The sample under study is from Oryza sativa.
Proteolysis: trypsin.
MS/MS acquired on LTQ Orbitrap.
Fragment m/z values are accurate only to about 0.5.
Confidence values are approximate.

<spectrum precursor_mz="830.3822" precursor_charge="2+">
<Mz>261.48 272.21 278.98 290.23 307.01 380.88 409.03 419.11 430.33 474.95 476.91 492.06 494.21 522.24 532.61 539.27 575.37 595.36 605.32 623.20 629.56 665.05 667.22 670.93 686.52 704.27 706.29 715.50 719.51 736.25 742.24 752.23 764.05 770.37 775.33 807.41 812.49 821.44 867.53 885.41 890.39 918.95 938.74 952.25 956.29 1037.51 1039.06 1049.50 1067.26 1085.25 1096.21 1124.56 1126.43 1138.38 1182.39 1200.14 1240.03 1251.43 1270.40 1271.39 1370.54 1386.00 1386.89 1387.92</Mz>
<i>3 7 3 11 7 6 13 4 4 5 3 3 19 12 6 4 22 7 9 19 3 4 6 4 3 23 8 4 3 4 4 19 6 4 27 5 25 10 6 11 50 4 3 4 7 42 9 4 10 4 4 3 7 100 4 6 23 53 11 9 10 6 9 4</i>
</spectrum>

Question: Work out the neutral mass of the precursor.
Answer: Multiplying (m/z − 1.00728) by 2 gives a neutral mass of 1658.750 Da.

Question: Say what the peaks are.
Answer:
290.23  y2
575.37  y5
704.27  y6
775.33  y7
890.39  y8
1037.51  y9
1138.38  y10
1251.43  y11
409.03  b4
522.24  b5
623.20  b6
770.37  b7
885.41  b8
956.29  b9
1370.54  b13
272.21  y2-18
605.32  b6-18
752.23  b7-18
867.53  b8-18
1067.26  b10-18
1182.39  b11-18
494.21  a5
595.36  a6
821.44  parent-18^2+

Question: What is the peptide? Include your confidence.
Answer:
#1 GFGFITFDAEDAVDR: near certain

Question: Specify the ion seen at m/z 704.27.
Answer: It is y6 at m/z 704.27: the last 6 residues (EDAVDR), charge 1+.